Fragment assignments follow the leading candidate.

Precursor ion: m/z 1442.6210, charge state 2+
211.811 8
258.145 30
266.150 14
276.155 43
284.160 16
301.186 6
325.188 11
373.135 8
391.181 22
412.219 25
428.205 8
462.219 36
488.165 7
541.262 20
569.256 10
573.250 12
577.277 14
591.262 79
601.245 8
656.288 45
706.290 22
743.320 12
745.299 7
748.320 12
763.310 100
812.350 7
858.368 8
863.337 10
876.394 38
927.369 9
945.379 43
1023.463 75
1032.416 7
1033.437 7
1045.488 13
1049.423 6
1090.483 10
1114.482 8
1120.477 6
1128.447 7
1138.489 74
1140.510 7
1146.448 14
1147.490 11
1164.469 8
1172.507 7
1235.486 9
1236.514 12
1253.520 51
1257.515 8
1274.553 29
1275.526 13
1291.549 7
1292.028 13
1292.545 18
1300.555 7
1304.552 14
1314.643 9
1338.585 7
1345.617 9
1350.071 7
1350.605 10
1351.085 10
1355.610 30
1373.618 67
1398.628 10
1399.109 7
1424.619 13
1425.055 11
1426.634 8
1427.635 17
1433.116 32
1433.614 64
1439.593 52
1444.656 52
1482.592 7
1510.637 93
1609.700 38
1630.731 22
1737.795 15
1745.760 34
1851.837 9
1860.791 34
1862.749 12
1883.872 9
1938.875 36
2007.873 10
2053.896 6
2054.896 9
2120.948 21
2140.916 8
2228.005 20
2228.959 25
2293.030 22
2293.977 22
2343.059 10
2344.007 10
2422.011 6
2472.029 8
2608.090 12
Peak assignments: 276.155 -> y2 | 391.181 -> y3 | 462.219 -> y4 | 591.262 -> y5 | 706.290 -> y6 | 763.310 -> y7 | 876.394 -> y8 | 1023.463 -> y9 | 1138.489 -> y10 | 1253.520 -> y11 | 1439.593 -> y12 | 1510.637 -> y13 | 1609.700 -> y14 | 1737.795 -> y15 | 1851.837 -> y16 | 1938.875 -> y17 | 2053.896 -> y18 | 2140.916 -> y19 | 1114.482 -> y20++ | 2472.029 -> y22 | 1236.514 -> y22++ | 1300.555 -> y23++ | 1350.071 -> y24++ | 284.160 -> b3 | 412.219 -> b4 | 541.262 -> b5 | 656.288 -> b6 | 743.320 -> b7 | 945.379 -> b9 | 1032.416 -> b10 | 1146.448 -> b11 | 1274.553 -> b12 | 1373.618 -> b13 | 1444.656 -> b14 | 1630.731 -> b15 | 1745.760 -> b16 | 1860.791 -> b17 | 2007.873 -> b18 | 2120.948 -> b19 | 2422.011 -> b22 | 2608.090 -> b24 | 1304.552 -> b24++ | 258.145 -> y2-H2O | 573.250 -> y5-H2O | 745.299 -> y7-H2O | 1120.477 -> y10-H2O | 1291.549 -> y23-H2O++ | 1292.028 -> y23-NH3++ | 266.150 -> b3-H2O | 812.350 -> b8-H2O | 927.369 -> b9-H2O | 1128.447 -> b11-H2O | 1257.515 -> b12-NH3 | 1355.610 -> b13-H2O | 1426.634 -> b14-H2O | 1427.635 -> b14-NH3 | 1345.617 -> a13 | 1433.116 -> prec-H2O++ | 1433.614 -> prec-NH3++ | 325.188 -> int PVQ | 373.135 -> int QEN[Deamidated] | 569.256 -> int PVQEN[Deamidated] | 2054.896 -> y18 13C
Peptide candidates: {"SPVQEN[Deamidated]SSDSNKVAWDDFLGDEADEK with an M+1 precursor": 0.90}
Modified residues: deamidation on N6 | Bonds covered: 23 of 25 | Observed mass: 2883.227 Da (M+1 peak) | Order not shown by the fragments: S1-P2, E25-K26

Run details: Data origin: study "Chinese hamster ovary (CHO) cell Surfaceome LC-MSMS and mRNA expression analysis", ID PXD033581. The material is from Cricetulus griseus. Recorded for this sample: strain: CHO cells; material: cells; extract: cell surface capture N-glycopeptides (biotin hydrazide, streptavidin, PNGaseF release). Proteolytic enzyme: trypsin. The mass spectrometer was Q Exactive HF-X.